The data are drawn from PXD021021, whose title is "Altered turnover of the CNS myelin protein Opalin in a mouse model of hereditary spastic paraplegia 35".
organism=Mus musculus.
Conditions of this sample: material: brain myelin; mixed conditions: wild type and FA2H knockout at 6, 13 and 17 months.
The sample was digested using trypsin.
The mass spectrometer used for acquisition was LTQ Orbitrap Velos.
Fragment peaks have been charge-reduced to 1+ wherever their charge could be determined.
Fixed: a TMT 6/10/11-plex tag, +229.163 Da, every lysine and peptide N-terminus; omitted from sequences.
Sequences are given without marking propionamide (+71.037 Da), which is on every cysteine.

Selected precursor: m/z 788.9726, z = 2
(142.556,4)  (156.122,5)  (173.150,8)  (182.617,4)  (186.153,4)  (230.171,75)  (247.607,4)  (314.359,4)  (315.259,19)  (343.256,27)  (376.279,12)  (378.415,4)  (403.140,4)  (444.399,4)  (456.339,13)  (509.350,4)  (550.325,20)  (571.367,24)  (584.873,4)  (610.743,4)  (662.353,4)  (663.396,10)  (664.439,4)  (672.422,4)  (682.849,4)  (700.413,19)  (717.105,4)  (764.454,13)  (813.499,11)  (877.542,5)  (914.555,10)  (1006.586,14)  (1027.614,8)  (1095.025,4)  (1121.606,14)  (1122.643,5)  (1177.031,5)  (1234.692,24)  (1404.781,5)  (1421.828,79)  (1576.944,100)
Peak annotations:
ion	m/z
y1 +K	376.279
y2 +C	550.325
y3 +L	663.396
y4 +T	764.454
y5 +L	877.542
y6 +E	1006.586
y7 +D	1121.606
y8 +L	1234.692
b1 +I	343.256
b2 +L	456.339
b3 +D	571.367
b4 +E	700.413
b5 +L	813.499
b6 +T	914.555
b7 +L	1027.614
a1	315.259
parent	1576.944
tag ion	230.171
Ranking:
#1 ILDELTLCK | 0.99
Elemental formula: C65[13C]8H127N13[15N]2O20S | Mass error: -0.3 ppm | Matched intensity: 70% | Bond coverage: 8 of 8